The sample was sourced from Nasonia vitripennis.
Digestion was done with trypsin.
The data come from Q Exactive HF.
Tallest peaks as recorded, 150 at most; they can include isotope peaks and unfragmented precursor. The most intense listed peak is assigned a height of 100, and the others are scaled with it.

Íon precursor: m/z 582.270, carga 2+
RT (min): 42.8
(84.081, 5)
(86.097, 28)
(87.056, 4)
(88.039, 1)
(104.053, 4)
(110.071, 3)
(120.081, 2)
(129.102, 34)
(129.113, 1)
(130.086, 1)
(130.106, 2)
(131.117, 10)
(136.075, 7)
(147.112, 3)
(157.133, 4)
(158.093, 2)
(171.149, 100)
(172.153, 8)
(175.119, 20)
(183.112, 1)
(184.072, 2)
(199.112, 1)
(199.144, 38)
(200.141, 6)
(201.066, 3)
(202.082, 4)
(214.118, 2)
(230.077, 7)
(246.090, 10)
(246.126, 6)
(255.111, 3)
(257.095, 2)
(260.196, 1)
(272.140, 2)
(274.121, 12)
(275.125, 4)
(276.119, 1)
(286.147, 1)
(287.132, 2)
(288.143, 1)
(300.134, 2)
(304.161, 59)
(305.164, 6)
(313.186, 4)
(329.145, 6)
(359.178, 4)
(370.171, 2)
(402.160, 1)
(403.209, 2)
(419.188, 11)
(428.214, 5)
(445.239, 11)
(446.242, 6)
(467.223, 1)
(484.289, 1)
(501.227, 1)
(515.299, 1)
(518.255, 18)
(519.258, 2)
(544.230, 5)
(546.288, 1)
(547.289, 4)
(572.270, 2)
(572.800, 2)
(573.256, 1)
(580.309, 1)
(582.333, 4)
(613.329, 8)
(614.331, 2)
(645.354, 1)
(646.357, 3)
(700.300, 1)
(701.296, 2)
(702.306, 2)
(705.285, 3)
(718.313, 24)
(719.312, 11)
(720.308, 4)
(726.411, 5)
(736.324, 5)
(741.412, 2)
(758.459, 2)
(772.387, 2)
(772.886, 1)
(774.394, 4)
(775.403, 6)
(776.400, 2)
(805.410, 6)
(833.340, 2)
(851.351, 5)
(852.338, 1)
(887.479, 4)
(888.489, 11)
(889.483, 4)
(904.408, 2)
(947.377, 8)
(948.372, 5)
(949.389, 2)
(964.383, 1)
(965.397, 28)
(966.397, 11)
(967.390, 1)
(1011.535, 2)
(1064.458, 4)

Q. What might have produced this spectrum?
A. {"VVNDW(diox)VDER": 0.90}

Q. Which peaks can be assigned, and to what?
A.
175.119: y1
304.161: y2
419.188: y3
518.255: y4
736.324: y5
851.351: y6
965.397: y7
1064.458: y8
199.144: b2
313.186: b3
428.214: b4
158.093: y1-NH3
286.147: y2-H2O
287.132: y2-NH3
402.160: y3-NH3
501.227: y4-NH3
718.313: y5-H2O
833.340: y6-H2O
947.377: y7-H2O
171.149: a2
202.082: int ND-CO
214.118: int VN
230.077: int ND
329.145: int VND
87.056: N immonium
88.039: D immonium
129.113: R immonium
172.153: a2 isotope
305.164: y2 isotope
519.258: y4 isotope
719.312: y5-H2O isotope
948.372: y7-H2O isotope
966.397: y7 isotope

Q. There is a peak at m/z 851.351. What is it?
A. The ion y6 gives the peak at m/z 851.351; it corresponds to the last 6 residues (DWVDER), charge 1+.

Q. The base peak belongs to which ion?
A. m/z 171.149: a2, the first 2 residues (VV), charge 1+, minus CO.

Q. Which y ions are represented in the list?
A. y1, y2, y3, y4, y5, y6, y7 and y8.

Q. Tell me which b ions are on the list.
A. b2, b3 and b4.